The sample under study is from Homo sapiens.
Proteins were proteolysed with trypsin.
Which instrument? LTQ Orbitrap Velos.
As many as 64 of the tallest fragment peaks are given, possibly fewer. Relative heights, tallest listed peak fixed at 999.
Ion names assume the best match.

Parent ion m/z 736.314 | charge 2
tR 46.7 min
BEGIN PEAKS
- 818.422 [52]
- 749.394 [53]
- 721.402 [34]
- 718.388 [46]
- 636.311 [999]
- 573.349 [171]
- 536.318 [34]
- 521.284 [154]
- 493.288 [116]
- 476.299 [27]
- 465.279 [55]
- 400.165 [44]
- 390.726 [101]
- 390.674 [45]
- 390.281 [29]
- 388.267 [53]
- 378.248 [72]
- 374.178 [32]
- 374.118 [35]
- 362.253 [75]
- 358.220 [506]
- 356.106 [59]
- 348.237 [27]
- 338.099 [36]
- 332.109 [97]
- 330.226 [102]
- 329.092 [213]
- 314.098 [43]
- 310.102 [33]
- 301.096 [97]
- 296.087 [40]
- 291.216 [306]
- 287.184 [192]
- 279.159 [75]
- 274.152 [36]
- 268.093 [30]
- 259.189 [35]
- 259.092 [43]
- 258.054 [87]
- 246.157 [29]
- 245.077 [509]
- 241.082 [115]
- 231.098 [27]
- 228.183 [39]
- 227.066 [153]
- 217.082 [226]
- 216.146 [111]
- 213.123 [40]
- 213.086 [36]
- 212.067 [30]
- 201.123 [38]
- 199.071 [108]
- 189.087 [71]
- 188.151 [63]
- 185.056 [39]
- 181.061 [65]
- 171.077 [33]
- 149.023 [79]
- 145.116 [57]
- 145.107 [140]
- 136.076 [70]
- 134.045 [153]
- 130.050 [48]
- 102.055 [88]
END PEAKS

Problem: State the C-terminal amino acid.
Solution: Aspartate, i.e. D.

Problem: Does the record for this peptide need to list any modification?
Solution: Yep: an iTRAQ 4-plex tag on the N-terminus.

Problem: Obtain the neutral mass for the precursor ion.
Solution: Result 1470.613 Da; calc: (m/z − 1.00728) × 2.

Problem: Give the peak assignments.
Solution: y1 +D = 134.045; b1 +(itraq4)-A = 216.146; b2 +A = 287.184; b3 +A = 358.220; b4 +Y = 521.284; b5 +D = 636.311; b6 +I = 749.394; y2-H2O = 245.077; y3-H2O = 374.118; b7-H2O = 818.422; a1 = 188.151; a2 = 259.189; a3 = 330.226; a4 = 493.288; a6 = 721.402; internal SE-CO = 189.087; internal SE-H2O = 199.071; internal IS = 201.123; internal SE = 217.082; internal EE-CO = 231.098; internal EE-H2O = 241.082; internal EE = 259.092; internal SED-H2O = 314.098; internal SED = 332.109; E immonium = 102.055; Y immonium = 136.076

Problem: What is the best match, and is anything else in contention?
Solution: (itraq4)-AAAYDISEDEED
Certainty: 99%

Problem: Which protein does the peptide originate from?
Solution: Choline-phosphate cytidylyltransferase A (PCYT1A, P49585), residues 356 to 367.

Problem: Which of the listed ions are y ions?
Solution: y1.

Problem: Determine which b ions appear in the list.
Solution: b1, b2, b3, b4, b5 and b6.